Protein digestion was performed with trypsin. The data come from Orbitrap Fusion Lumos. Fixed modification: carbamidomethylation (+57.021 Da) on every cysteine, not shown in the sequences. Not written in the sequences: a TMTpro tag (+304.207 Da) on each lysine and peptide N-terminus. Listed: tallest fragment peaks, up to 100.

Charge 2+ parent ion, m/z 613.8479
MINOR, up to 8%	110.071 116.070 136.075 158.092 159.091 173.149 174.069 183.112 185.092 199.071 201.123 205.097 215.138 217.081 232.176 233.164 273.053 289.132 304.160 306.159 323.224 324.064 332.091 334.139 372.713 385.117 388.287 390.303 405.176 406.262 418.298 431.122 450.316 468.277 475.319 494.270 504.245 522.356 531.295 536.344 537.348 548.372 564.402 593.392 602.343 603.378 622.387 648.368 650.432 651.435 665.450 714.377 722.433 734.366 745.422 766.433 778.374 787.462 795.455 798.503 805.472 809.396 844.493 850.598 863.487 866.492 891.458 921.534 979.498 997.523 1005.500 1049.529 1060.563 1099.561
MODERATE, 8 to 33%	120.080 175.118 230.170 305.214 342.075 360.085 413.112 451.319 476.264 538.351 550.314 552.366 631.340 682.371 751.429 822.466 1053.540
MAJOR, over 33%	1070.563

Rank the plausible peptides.
IGFEAVMR
Certainty: 0.99

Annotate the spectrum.
120.080 (Imm-F); 158.092 (y1-NH3); 175.118 (y1); 289.132 (y2-NH3); 305.214 (whole tag); 306.159 (y2); 390.303 (a1); 418.298 (b1); 475.319 (b2); 476.264 (y4); 622.387 (b3); 734.366 (y6-H2O); 751.429 (b4); 809.396 (y7); 822.466 (b5); 921.534 (b6)